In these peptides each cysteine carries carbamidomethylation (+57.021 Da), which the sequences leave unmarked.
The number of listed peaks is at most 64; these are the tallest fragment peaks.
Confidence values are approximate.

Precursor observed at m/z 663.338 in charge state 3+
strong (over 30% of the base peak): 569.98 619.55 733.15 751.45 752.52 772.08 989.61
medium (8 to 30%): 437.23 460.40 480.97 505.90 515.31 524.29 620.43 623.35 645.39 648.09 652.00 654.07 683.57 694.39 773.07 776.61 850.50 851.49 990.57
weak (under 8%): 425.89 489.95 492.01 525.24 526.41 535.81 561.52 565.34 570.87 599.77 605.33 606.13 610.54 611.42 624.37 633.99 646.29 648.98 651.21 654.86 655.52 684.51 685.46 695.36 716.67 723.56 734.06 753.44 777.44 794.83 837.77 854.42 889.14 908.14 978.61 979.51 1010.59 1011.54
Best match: DKAHLSAMGVQVGAVSFDR
Chance of being right: 0.99
Lower-ranked matches: none
Modified residues: none
Calculated mass: 1986.9945 Da
Cleavages seen: 9 of 18
Source protein: Dihydrolipoyl dehydrogenase (CHLRE_01g016514v5, A0A2K3E5S1)
Protein positions: 145-163
Protein's organism: Chlamydomonas reinhardtii
Assignments:
mz,ion
437.23,y3 +FDR
524.29,y4 +S
623.35,y5 +V
694.39,y6 +A
751.45,y7 +G
850.50,y8 +V
978.61,y9 +Q
489.95,y9 2+
565.34,b5
854.42,b8 +SAM
1010.59,b10 +GV
505.90,b10 2+
569.98,b11 2+ +Q
619.55,b12 2+ +V
648.09,b13 2+ +G
683.57,b14 2+ +A
733.15,b15 2+ +V
776.61,b16 2+ +S
480.97,y9-H2O 2+
525.24,y4 isotope
624.37,y5 isotope
695.36,y6 isotope
752.52,y7 isotope
851.49,y8 isotope
979.51,y9 isotope
1011.54,b10 isotope

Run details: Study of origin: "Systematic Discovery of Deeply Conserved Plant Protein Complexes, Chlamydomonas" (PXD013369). The sample analysed here came from Chlamydomonas reinhardtii. Sample conditions: run type: fraction series; strain: UTEX 2337 (cell wall-less); material: whole cells; extract: nuclear extract (CelLytic PN kit); method: size exclusion fractionation (BioSep-SEC-s4000), Orbitrap Fusion; fraction: 27. Proteolysis: trypsin. Expect fragment mass errors of up to 0.5 m/z.